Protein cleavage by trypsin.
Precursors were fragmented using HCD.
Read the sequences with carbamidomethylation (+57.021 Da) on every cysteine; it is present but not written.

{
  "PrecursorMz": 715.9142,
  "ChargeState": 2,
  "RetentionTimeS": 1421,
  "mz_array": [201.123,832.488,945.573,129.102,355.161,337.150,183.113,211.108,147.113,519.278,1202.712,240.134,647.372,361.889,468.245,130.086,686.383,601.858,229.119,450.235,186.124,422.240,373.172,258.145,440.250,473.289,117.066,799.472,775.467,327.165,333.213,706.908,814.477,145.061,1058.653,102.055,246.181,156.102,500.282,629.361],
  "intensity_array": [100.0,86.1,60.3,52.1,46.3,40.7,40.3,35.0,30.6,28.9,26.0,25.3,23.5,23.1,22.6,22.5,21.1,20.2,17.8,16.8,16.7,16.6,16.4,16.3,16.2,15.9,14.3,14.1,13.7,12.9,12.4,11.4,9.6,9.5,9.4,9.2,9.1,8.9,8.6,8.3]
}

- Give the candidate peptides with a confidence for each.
  EVGSIIGKKGESVK (prob. 99%)

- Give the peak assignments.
  102.055 a1; 117.066 GS-CO internal; 129.102 y1-H2O; 130.086 y1-NH3; 145.061 GS internal; 147.113 y1; 186.124 GK internal; 201.123 a2; 211.108 b2-H2O; 229.119 b2; 246.181 y2; 258.145 a3; 333.213 y3; 355.161 b4-H2O; 373.172 b4; 468.245 b5-H2O; 473.289 y9²⁺; 519.278 y5; 601.858 y12²⁺; 629.361 y6-H2O; 647.372 y6; 706.908 p-H2O²⁺; 775.467 y7; 814.477 y8-H2O; 832.488 y8; 945.573 y9; 1058.653 y10; 1202.712 y12

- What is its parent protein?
  Poly(rC)-binding protein 1 (Pcbp1, P60335), residues 24 to 37 (shared; other genes: 1).

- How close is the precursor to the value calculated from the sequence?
  By calculation the m/z is 715.9143, which means an error of -0.1 ppm.